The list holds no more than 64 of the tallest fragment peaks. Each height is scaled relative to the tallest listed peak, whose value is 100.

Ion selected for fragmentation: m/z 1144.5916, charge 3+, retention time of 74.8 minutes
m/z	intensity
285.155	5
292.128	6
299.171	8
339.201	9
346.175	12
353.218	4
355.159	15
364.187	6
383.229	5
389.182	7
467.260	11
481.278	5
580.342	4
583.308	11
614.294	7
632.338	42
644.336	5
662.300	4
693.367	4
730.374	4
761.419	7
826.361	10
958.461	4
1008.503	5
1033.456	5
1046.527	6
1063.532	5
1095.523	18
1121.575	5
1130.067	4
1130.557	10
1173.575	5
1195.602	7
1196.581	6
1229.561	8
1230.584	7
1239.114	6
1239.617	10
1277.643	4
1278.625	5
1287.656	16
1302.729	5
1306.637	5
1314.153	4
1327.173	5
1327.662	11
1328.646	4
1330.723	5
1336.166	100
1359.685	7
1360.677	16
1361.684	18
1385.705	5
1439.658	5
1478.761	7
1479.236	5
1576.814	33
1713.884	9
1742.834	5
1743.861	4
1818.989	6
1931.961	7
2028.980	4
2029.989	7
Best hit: YSIIGQVPPSPTLFSMHPTTGVITTTSSQLDR [90%]
Modifications: none | Precursor error: +2.5 ppm | Explained intensity: 48% | Backbone bonds with an ion: 11 of 31 | Observed mass: 3430.753 Da
Annotation: 285.155 = int. GQV, 299.171 = int. IGQ, 346.175 = b3-H2O+, 364.187 = b3+, 644.336 = b6-H2O+, 761.419 = b7+, 1008.503 = y9+, 1121.575 = y10+, 1195.602 = y22++, 1230.584 = y23-NH3++, 1239.114 = y23++, 1239.617 = y23++ iso1, 1278.625 = y24-H2O++, 1287.656 = y24++, 1327.173 = y25-H2O++, 1327.662 = y25-NH3++, 1336.166 = y25++, 1361.684 = y13-NH3+, 1385.705 = y26++, 1576.814 = y15+, 1713.884 = y16+, 1931.961 = y18+

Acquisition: Sample source (organism): Homo sapiens. Recorded for this sample: material: saliva. Enzyme used for proteolysis: trypsin. The instrument in this experiment was Q Exactive; ions were fragmented by HCD.